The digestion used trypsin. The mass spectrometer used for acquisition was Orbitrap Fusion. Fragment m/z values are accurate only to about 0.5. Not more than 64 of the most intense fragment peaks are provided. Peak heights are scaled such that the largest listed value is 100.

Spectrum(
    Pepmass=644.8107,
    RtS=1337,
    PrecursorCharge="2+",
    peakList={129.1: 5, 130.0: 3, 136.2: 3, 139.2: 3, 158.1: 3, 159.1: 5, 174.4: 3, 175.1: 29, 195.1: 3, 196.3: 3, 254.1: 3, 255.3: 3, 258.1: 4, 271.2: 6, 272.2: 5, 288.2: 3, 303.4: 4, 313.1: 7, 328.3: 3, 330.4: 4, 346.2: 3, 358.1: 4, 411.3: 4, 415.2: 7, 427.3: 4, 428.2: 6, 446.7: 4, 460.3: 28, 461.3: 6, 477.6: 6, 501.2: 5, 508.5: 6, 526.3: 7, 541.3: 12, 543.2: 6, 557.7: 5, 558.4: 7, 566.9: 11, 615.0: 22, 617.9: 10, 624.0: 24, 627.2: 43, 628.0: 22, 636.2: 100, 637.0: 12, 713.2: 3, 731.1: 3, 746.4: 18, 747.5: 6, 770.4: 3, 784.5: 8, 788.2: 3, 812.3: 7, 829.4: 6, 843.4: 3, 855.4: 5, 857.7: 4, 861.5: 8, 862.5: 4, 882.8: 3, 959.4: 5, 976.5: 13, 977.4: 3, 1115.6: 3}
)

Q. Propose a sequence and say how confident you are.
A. RRDDGNDWVR
Certainty: 0.99

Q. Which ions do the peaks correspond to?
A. 129.1 [a1], 158.1 [y1-NH3], 159.1 [immonium W], 175.1 [y1], 313.1 [b2], 411.3 [b3-NH3], 428.2 [b3], 460.3 [y3], 461.3 [y3 13C], 526.3 [b4-NH3], 543.2 [b4], 566.9 [y9++], 636.2 [parent-H2O++], 746.4 [y6], 747.5 [y6 13C], 812.3 [b7-NH3], 829.4 [b7], 843.4 [y7-H2O], 861.5 [y7], 862.5 [y7 13C], 959.4 [y8-NH3], 976.5 [y8], 977.4 [y8 13C]

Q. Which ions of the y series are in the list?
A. y1, y3, y6, y7, y8 and y9.

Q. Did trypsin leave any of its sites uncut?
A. 2 left uncut: after R1 and R2.

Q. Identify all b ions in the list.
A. b2, b3, b4 and b7.

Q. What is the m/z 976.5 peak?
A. m/z 976.5 is labelled y8, which refers to the last 8 residues (DDGNDWVR), charge 1+.